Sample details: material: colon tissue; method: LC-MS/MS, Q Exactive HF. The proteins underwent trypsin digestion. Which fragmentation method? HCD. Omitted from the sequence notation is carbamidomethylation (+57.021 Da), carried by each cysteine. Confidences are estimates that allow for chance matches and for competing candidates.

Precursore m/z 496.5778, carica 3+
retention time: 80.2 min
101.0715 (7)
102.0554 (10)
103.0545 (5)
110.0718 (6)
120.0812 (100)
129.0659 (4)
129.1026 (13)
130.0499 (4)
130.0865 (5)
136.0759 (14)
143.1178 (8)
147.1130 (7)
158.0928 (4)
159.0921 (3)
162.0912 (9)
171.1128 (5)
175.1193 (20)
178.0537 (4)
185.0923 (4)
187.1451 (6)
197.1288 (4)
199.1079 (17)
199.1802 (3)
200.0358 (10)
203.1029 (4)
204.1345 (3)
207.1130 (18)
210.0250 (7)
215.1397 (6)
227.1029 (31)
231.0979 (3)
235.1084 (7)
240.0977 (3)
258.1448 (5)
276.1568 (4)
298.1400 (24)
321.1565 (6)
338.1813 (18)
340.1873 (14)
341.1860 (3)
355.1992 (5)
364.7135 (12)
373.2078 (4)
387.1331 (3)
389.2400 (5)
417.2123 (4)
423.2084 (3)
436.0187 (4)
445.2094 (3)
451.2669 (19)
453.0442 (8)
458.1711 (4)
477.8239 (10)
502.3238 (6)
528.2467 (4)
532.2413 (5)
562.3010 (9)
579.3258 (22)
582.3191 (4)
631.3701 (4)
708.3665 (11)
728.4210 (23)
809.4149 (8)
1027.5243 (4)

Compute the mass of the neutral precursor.
The m/z less the proton mass (1.00728), all multiplied by 3, is 1486.712 Da.

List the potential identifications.
FSPEAFTEQLYR (confidence 99%)

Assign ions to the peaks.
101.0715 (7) Imm-Q
102.0554 (10) Imm-E
103.0545 (5) unassigned
110.0718 (6) unassigned
120.0812 (100) Imm-F
129.0659 (4) unassigned
129.1026 (13) unassigned
130.0499 (4) unassigned
130.0865 (5) unassigned
136.0759 (14) Imm-Y
143.1178 (8) unassigned
147.1130 (7) unassigned
158.0928 (4) y1-17
159.0921 (3) unassigned
162.0912 (9) unassigned
171.1128 (5) unassigned
175.1193 (20) y1
178.0537 (4) unassigned
185.0923 (4) internal-SP
187.1451 (6) unassigned
197.1288 (4) unassigned
199.1079 (17) internal-PE-28
199.1802 (3) unassigned
200.0358 (10) unassigned
203.1029 (4) internal-TE-28
204.1345 (3) unassigned
207.1130 (18) a2
210.0250 (7) unassigned
215.1397 (6) unassigned
227.1029 (31) internal-PE
231.0979 (3) internal-TE
235.1084 (7) b2
240.0977 (3) unassigned
258.1448 (5) unassigned
276.1568 (4) unassigned
298.1400 (24) internal-PEA
321.1565 (6) y2-17
338.1813 (18) y2
340.1873 (14) unassigned
341.1860 (3) unassigned
355.1992 (5) unassigned
364.7135 (12) unassigned
373.2078 (4) unassigned
387.1331 (3) unassigned
389.2400 (5) unassigned
417.2123 (4) unassigned
423.2084 (3) unassigned
436.0187 (4) unassigned
445.2094 (3) internal-PEAF
451.2669 (19) y3
453.0442 (8) unassigned
458.1711 (4) unassigned
477.8239 (10) unassigned
502.3238 (6) unassigned
528.2467 (4) unassigned
532.2413 (5) b5
562.3010 (9) y4-17
579.3258 (22) y4
582.3191 (4) unassigned
631.3701 (4) unassigned
708.3665 (11) y5
728.4210 (23) unassigned
809.4149 (8) y6
1027.5243 (4) y8